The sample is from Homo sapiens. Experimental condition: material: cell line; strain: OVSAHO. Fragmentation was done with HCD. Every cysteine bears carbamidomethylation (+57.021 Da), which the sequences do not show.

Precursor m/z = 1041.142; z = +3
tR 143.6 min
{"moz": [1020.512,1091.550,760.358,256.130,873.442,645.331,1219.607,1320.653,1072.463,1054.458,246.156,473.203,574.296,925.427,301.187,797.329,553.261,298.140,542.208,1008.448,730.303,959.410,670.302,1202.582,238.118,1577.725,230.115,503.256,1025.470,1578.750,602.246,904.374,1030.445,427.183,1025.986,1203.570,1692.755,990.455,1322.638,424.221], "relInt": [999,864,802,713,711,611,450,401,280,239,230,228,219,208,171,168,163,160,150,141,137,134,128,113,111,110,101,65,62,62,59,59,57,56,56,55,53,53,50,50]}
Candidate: PASPAEEDKM(ox)PPYDEQTQAFIDAAQEAR
How sure: 0.99
Calculated mass: 3120.3982 Da; Bonds covered: 16 of 27; From protein: Glucosidase 2 subunit beta (PRKCSH, P14314); Observed mass: 3120.404 Da; Residues whose order the peaks leave open: P1-S3, P4-A5, E7-D8, P11-Q16, Q25-E26, A27-R28
Assignments: int QT = 230.115; b3-H2O = 238.118; y2 = 246.156; b3 = 256.130; int PAE = 298.140; b5 = 424.221; int PAEE = 427.183; int PPYD = 473.203; y4 = 503.256; int PAEED = 542.208; b6 = 553.261; y5 = 574.296; int PPYDE = 602.246; y6 = 645.331; int PAEEDK = 670.302; int PPYDEQ = 730.303; y7 = 760.358; b8 = 797.329; y8 = 873.442; b9 = 925.427; y9 = 1020.512; y18++ = 1025.470; b10-H2O = 1054.458; b10 = 1072.463; y10 = 1091.550; y11-NH3 = 1202.582; y11 = 1219.607; y12 = 1320.653